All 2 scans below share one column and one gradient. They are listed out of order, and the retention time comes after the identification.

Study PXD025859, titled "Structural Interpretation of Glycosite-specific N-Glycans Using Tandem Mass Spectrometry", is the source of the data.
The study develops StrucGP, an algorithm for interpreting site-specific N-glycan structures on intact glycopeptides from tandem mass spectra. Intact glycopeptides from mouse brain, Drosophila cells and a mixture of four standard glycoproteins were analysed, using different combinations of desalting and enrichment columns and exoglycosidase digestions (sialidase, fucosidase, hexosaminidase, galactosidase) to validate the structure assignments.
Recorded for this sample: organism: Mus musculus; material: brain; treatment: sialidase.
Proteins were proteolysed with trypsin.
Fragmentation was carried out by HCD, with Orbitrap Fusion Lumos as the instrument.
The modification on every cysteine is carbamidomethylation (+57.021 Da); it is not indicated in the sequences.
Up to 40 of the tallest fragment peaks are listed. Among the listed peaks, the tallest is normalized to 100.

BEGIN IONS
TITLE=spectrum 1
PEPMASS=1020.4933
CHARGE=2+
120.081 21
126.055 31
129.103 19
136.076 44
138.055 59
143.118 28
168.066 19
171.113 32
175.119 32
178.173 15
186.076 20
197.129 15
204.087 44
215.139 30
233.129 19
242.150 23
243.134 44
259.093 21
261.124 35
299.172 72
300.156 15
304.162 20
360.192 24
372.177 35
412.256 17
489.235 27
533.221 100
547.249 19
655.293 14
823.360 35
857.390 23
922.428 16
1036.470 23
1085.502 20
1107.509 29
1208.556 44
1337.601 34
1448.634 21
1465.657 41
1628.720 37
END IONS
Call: AVQLYQQ[+0.9840]TANVFENEER (0.99)
Peaks accounted for: 299.17: b3+ | 136.08: imm Y | 1208.56: y10+ | 1465.66: y12+ | 1628.72: y13+ | 823.36: y6+ | 1337.60: y11+ | 171.11: b2+ | 175.12: y1+ | 1107.51: y9+ | 143.12: a2+ | 1036.47: y8+ | 242.15: int QL | 1448.63: y12-NH3+ | 120.08: imm F | 259.09: int EE | 304.16: y2+ | 547.25: y4+ | 412.26: b4+ | 922.43: y7+
Eluted at 72.8 min

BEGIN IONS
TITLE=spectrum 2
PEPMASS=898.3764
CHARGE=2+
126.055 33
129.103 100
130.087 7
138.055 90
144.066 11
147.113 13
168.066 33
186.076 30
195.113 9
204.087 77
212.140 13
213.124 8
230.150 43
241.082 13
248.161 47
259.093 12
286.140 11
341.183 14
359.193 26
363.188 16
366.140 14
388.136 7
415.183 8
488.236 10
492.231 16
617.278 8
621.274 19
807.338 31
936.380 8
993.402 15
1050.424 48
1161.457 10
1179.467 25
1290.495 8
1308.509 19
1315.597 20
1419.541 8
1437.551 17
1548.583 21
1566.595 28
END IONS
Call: TKEEEEGGEGEEEDTK (0.99)
Peaks accounted for: 129.10: y1-H2O+ | 1050.42: y10+ | 248.16: y2+ | 230.15: b2+ | 807.34: y7+ | 1566.60: y14+ | 359.19: b3+ | 1179.47: y11+ | 1548.58: b14+ | 621.27: y5+ | 1308.51: y12+ | 1437.55: y13+ | 492.23: y4+ | 363.19: y3+ | 993.40: y9+ | 341.18: b3-H2O+ | 147.11: y1+ | 212.14: b2-H2O+ | 241.08: int EE-H2O | 259.09: int EE | 1161.46: y11-H2O+ | 488.24: b4+ | 213.12: b2-NH3+ | 936.38: y8+ | 1419.54: y13-H2O+ | 617.28: b5+ | 1290.50: y12-H2O+ | 388.14: int EEE | 130.09: y1-NH3+
Eluted at 19.6 min